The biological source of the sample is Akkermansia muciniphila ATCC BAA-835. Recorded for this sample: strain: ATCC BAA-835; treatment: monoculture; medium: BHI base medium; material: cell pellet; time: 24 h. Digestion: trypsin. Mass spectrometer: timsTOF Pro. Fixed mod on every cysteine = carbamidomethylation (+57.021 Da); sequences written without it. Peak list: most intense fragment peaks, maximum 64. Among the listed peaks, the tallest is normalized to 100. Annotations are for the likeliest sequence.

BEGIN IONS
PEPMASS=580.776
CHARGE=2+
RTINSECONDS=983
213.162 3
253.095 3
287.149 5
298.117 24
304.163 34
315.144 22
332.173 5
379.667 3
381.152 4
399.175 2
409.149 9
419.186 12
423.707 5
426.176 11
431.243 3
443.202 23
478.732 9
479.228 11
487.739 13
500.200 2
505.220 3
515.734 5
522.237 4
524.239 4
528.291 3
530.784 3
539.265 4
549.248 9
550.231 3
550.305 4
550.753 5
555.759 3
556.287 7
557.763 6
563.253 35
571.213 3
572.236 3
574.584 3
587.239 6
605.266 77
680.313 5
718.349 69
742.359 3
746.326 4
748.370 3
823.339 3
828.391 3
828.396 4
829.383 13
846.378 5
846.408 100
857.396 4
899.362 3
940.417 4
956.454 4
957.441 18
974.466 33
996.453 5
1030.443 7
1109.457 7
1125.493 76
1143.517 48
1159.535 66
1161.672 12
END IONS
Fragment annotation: 287.15 is a(2), 298.12 is b(2)-NH3, 304.16 is y(2), 315.14 is b(2), 419.19 is y(3), 423.71 is y(6)^2+, 426.18 is b(3)-NH3, 443.20 is b(3), 478.73 is y(7)-H2O^2+, 479.23 is y(7)-NH3^2+, 487.74 is y(7)^2+, 528.29 is a(4), 539.27 is b(4)-NH3, 556.29 is b(4), 605.27 is y(4), 718.35 is y(5), 742.36 is b(5), 828.40 is y(6)-H2O, 829.38 is y(6)-NH3, 846.41 is y(6), 857.40 is b(6), 956.45 is y(7)-H2O, 957.44 is y(7)-NH3, 974.47 is y(7)
Candidate peptides:
1) WQQIWDER (confidence 99%)
Modifications: none | Elemental formula: C53H73N15O15 | Matched intensity: 57% | Source protein: Leucine--tRNA ligase (leuS, B2UM29) | Precursor neutral mass: 1159.537 Da | Order not fixed by the main ion series: E7-R8